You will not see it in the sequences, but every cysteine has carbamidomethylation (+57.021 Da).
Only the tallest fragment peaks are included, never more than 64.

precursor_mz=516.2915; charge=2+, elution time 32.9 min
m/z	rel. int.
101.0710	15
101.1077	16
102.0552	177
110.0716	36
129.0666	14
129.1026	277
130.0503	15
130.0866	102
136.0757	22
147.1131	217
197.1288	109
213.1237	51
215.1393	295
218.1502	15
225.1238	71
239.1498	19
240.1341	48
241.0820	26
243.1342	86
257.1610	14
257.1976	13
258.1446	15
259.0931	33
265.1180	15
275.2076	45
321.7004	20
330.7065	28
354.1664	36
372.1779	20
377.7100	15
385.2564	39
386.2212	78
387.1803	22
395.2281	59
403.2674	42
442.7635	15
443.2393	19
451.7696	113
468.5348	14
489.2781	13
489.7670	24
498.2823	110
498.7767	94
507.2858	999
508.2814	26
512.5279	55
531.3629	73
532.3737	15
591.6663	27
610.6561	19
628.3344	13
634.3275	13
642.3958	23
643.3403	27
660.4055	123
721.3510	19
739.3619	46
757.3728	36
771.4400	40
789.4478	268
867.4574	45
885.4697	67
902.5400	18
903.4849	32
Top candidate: ELEKEKQK
Estimated confidence: low
Alternatives: none close
Precursor neutral mass: 1030.568 Da
Identified fragments:
101.0710 → imm Q
101.1077 → imm K
102.0552 → a1
129.1026 → y1-H2O
130.0866 → y1-NH3
147.1131 → y1
215.1393 → a2
225.1238 → b2-H2O
243.1342 → b2
257.1610 → y2-H2O
258.1446 → y2-NH3
321.7004 → y5-H2O++
330.7065 → y5++
354.1664 → b3-H2O
372.1779 → b3
385.2564 → y3-H2O
386.2212 → y6-H2O++
395.2281 → y6++
403.2674 → y3
442.7635 → y7-H2O++
443.2393 → b7++
451.7696 → y7++
507.2858 → p-H2O++
642.3958 → y5-H2O
660.4055 → y5
771.4400 → y6-H2O
789.4478 → y6
867.4574 → b7-H2O
885.4697 → b7
902.5400 → y7

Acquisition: The sample: material: tempeh; extract: SDS lysate, S-Trap tryptic peptides. Digestion protease: trypsin. Instrument: Orbitrap Exploris 480, HCD.